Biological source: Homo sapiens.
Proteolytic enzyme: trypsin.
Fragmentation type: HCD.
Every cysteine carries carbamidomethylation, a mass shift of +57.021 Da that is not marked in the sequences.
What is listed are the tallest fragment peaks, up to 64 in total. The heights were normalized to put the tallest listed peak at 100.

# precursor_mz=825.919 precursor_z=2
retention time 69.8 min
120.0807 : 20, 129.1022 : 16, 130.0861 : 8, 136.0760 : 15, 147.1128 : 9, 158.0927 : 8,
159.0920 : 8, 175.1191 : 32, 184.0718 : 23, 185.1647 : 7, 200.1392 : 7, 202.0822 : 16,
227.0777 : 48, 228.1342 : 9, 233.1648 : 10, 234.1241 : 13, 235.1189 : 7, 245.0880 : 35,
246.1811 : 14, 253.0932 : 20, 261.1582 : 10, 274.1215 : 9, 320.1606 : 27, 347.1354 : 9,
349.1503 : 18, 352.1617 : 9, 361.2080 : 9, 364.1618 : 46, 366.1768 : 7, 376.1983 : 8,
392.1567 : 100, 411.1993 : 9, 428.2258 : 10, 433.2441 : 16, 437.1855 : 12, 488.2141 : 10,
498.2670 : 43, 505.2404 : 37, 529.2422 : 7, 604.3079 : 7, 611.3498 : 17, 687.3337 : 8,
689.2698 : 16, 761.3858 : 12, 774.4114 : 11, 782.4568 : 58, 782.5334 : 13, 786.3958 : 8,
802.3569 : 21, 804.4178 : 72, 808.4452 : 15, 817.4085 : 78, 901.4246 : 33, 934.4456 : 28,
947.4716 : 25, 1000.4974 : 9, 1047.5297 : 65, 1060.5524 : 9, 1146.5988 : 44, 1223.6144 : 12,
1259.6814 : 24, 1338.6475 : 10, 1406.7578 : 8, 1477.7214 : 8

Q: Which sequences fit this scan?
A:
#1 [+43.0058]-SNFLVLCYLHDVK (0.99)

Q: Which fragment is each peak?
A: imm(F) 120.08; y1-H2O 129.10; y1-NH3 130.09; imm(Y) 136.08; y1 147.11; b2-H2O 227.08; int(FL-CO) 233.16; b2 245.09; y2 246.18; int(HD) 253.09; int(FL) 261.16; int(LC) 274.12; int(HDV) 352.16; y3 361.21; a3 364.16; int(LHD) 366.18; b3 392.16; int(LCY) 437.19; b4-NH3 488.21; y4 498.27; b4 505.24; int(YLHD) 529.24; b5 604.31; y5 611.35; y6 774.41; parent-NH3^2 817.41; y7 934.45; y8 1047.53; y9 1146.60; y10 1259.68; y11 1406.76

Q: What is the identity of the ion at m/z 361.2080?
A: That's y3 at m/z 361.2080, in other words the last 3 residues (DVK), charge 1+.

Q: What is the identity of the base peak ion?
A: m/z 392.1567 corresponds to b3, i.e. the first 3 residues (SNF), charge 1+.